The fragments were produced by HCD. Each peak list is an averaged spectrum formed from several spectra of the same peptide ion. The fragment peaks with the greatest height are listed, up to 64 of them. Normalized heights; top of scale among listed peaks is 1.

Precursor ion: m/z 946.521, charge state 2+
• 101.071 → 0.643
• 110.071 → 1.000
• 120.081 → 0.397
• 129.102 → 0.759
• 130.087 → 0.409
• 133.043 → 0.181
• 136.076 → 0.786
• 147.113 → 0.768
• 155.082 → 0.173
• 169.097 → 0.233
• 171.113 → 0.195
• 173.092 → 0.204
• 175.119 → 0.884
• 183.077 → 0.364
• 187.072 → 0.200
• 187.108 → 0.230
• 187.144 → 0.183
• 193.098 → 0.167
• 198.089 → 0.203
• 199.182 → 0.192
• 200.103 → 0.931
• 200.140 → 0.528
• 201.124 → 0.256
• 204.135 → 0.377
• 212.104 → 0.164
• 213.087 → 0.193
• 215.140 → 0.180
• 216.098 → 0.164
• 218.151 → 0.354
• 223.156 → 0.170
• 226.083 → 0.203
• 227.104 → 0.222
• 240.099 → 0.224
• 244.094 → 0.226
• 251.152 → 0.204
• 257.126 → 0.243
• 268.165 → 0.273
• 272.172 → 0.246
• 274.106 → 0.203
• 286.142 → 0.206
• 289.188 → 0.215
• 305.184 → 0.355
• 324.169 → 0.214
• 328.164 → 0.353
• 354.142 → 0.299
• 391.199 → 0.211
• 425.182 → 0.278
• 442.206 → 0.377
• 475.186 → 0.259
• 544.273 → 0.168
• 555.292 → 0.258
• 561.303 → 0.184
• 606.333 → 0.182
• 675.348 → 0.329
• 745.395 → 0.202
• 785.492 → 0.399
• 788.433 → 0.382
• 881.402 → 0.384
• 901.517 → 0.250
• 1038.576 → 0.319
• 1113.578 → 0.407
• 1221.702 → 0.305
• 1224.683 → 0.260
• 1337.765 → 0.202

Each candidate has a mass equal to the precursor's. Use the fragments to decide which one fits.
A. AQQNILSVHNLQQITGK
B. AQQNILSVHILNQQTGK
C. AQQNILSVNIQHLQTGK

Final answer: B, AQQNILSVHILNQQTGK. In terms of matched b and y ions, the counts are 11 for A, 14 for B and 10 for C.

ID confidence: confident, 99%
Ion assignments:
147.113: y_1
204.135: y_2
305.184: y_3
561.303: y_5
675.348: y_6
788.433: y_7
901.517: y_8
1038.576: y_9
1224.683: y_11
1337.765: y_12
200.103: b_2
328.164: b_3
442.206: b_4
555.292: b_5
129.102: y_1-H2O
130.087: y_1-NH3
187.108: y_2-NH3
544.273: y_5-NH3
183.077: b_2-NH3
425.182: b_4-NH3
324.169: int(SVH)
101.071: imm(Q)
110.071: imm(H)